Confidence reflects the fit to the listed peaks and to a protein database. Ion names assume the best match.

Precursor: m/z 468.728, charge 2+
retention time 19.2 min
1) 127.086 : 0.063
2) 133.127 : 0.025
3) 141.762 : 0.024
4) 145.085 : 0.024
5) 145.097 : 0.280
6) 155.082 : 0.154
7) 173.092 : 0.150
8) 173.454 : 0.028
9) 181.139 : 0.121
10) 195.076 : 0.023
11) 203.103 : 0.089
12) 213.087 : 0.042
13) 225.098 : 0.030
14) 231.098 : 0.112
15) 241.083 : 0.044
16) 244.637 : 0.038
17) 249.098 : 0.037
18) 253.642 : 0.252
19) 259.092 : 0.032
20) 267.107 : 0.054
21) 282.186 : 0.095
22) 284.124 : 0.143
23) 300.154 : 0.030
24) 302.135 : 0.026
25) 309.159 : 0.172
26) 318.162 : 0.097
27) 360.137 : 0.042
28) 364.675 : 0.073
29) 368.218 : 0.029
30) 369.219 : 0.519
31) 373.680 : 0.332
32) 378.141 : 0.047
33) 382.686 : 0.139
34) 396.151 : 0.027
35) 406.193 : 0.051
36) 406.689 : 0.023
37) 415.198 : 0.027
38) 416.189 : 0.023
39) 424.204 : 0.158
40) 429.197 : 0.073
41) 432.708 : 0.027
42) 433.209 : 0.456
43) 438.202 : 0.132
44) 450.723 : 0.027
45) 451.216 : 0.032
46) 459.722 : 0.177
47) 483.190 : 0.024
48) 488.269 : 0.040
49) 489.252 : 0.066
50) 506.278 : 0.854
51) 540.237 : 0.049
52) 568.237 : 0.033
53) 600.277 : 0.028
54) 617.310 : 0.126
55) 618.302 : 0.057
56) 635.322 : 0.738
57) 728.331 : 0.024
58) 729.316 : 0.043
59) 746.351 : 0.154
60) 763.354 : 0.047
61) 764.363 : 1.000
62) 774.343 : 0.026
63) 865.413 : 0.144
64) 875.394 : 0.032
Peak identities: 181.139 -> y1, 282.186 -> y2, 369.219 -> y3, 506.278 -> y4, 253.642 -> y4++, 635.322 -> y5, 318.162 -> y5++, 764.363 -> y6, 382.686 -> y6++, 865.413 -> y7, 433.209 -> y7++, 173.092 -> b2, 302.135 -> b3, 568.237 -> b5, 488.269 -> y4-H2O, 489.252 -> y4-NH3, 244.637 -> y4-H2O++, 617.310 -> y5-H2O, 309.159 -> y5-H2O++, 746.351 -> y6-H2O, 373.680 -> y6-H2O++, 424.204 -> y7-H2O++, 155.082 -> b2-H2O, 284.124 -> b3-H2O, 145.097 -> a2, 459.722 -> precursor-H2O++, 203.103 -> TE-CO internal, 213.087 -> TE-H2O internal, 225.098 -> HS internal, 231.098 -> TE internal, 241.083 -> EE-H2O internal, 249.098 -> EH-H2O internal, 259.092 -> EE internal, 267.107 -> EH internal, 378.141 -> EEH-H2O internal, 396.151 -> EEH internal
ID: ATEEHSTR(+6)
ID confidence: 99%
Mods: a heavy SILAC label on R8
Theoretical neutral mass: 935.4404 Da
Matched intensity: 86%
Cleavages seen: 7 of 7
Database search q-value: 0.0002
From protein: Bcl-2-associated transcription factor 1 (BCLAF1, Q9NYF8)

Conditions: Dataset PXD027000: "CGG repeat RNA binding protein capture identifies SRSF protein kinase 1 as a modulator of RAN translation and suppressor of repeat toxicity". The sample is from Homo sapiens. For digestion, trypsin was used. The peptide ions were fragmented by HCD; the mass spectrometer was Orbitrap Fusion.